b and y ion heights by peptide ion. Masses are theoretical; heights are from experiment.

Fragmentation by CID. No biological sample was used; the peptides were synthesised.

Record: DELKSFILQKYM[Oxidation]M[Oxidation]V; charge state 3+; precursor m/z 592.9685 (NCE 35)
245.077 12 b2
265.122 12 y2
287.148 1 b5^2+
352.161 2 y5^2+
358.161 7 b3
412.157 10 y3
416.191 17 y6^2+
417.224 11 b7^2+
472.733 40 y7^2+
473.766 40 b8^2+
486.256 13 b4
529.275 15 y8^2+
537.795 13 b9^2+
573.288 12 b5
575.220 56 y4
601.843 3 b10^2+
602.809 5 y9^2+
646.325 6 y10^2+
683.374 18 b11^2+
703.315 37 y5
710.372 16 y11^2+
720.356 21 b6
756.892 43 b12^2+
766.914 49 y12^2+
830.410 71 b13^2+
831.374 100 y6
831.436 100 y13^2+
833.440 91 b7
944.458 16 y7
946.524 16 b8
1057.542 1 y8
1074.583 10 b9
1365.741 1 b11
1419.737 1 y11
1532.822 1 y12

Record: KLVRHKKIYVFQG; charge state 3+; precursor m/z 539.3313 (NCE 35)
171.131 1 b3^2+
204.098 5 y2
242.186 1 b2
249.182 1 b4^2+
341.255 1 b3
351.166 3 y3
381.758 3 b6^2+
445.806 6 b7^2+
450.235 3 y4
497.356 5 b4
502.348 16 b8^2+
560.319 1 y9^2+
583.880 6 b9^2+
613.298 2 y5
633.414 34 b10^2+
634.415 8 b5
638.370 1 y10^2+
687.904 5 y11^2+
706.948 100 b11^2+
726.382 1 y6
744.446 26 y12^2+
762.510 3 b6
770.977 3 b12^2+
854.477 1 y7
890.605 1 b7
982.572 1 y8
1412.889 1 b11

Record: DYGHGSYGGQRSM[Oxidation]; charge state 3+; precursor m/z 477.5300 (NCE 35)
166.053 13 y1
205.097 3 y3^2+
237.093 2 b4^2+
253.085 11 y2
265.603 2 b5^2+
269.126 7 y4^2+
279.098 13 b2
297.637 10 y5^2+
309.119 3 b6^2+
326.148 30 y6^2+
390.651 30 b7^2+
407.679 31 y7^2+
409.186 32 y3
419.162 53 b8^2+
447.672 34 b9^2+
451.195 44 y8^2+
479.706 3 y9^2+
511.702 64 b10^2+
530.199 68 b5
537.245 68 y4
548.235 13 y10^2+
576.746 100 y11^2+
589.752 36 b11^2+
594.266 26 y5
617.231 14 b6
633.268 23 b12^2+
651.288 36 y6
658.278 7 y12^2+
780.295 19 b7
837.316 18 b8
894.338 4 b9